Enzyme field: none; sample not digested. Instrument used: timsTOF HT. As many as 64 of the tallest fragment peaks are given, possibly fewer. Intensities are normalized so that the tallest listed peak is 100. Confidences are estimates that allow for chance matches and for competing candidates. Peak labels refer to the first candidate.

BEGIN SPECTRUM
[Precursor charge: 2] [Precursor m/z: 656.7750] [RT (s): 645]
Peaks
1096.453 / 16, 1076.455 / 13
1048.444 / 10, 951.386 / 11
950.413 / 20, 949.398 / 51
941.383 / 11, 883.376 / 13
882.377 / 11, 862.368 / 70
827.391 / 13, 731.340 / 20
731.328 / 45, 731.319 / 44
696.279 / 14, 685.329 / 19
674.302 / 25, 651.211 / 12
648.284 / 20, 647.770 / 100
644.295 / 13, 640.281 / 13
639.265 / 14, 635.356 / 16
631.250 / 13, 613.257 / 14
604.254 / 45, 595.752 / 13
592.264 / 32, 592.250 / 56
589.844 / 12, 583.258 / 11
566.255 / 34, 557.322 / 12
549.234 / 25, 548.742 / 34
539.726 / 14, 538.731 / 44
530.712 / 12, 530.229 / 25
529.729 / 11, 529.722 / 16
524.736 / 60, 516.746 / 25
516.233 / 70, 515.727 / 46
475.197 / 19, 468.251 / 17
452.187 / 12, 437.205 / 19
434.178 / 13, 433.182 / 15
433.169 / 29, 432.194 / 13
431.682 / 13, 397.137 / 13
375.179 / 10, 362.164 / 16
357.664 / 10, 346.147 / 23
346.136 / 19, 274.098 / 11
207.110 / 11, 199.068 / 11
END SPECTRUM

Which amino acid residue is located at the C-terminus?
The residue is serine (S).

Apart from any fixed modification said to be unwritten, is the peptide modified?
Negative.

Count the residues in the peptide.
Residues: 12.

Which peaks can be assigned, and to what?
ion	m/z
b2-H2O	199.07
b3-H2O	346.14
y8++	431.68
b4-H2O	433.17
b8-NH3++	433.18
y9++	475.20
b10-H2O++	529.73
b10-NH3++	530.23
b10++	538.73
y10-H2O++	539.73
y10++	548.74
y11-H2O++	583.26
y11++	592.25
b11++	604.25
prec-H2O++	647.77
y6	674.30
y7	731.33
y8	862.37
b8	882.38
b8 isotope	883.38
y9	949.40
b10	1076.46
y10	1096.45

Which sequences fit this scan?
ESFSMGSRGHMS, 0.99